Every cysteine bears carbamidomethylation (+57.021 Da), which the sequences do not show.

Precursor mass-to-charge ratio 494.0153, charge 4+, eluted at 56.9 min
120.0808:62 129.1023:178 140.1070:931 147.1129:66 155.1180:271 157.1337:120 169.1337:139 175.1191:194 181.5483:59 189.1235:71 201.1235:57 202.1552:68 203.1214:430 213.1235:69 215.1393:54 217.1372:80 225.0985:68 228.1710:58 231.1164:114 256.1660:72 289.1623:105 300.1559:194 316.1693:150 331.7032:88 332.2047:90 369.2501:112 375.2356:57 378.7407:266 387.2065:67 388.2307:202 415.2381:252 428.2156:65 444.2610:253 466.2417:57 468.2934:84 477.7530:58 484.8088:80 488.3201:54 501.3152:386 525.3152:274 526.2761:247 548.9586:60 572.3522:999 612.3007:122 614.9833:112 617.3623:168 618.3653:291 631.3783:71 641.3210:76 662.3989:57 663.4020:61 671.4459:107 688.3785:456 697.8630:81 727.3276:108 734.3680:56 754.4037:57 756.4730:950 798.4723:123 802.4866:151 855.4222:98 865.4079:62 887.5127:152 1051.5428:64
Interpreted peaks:
m/z 175.1191: y1
m/z 612.3007: y4
m/z 727.3276: y5
m/z 855.4222: y6
m/z 428.2156: y6^2
m/z 477.7530: y7^2
m/z 1051.5428: y8
m/z 526.2761: y8^2
m/z 641.3210: y10^2
m/z 697.8630: y11^2
m/z 754.4037: y12^2
m/z 548.9586: y13^3
m/z 466.2417: b4
m/z 388.2307: b7-18^2
Best hit: LQSHLLTEPVKDHNWR (prob. 0.90)
Modified residues: none
Error: +2.1 ppm
Share of listed intensity explained: 14%
Residues whose order the peaks leave open: L1-S3, T7-E8, H13-W15

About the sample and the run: Organisms in this study: Escherichia coli and Homo sapiens. The study tests whether pre-fixing cells with 4% formaldehyde, optionally followed by Triton X-100 permeabilization, preserves cell structure and improves in situ protein labeling and crosslinking for crosslinking mass spectrometry. These runs are monovalent NHS-ester labeling experiments in A549 lung carcinoma cells, comparing live cells with formaldehyde-fixed and fixed plus permeabilized cells, to measure the percent of the proteome labeled. Conditions of this sample: strain: A549; material: cells; treatment: 4% formaldehyde fixation; dose: 1 mM labeling reagent; time: 30 min labeling; medium: Ham's F-12K with 10% FBS. The peptides result from digestion with trypsin. Instrument: Orbitrap Eclipse (fragmentation by HCD).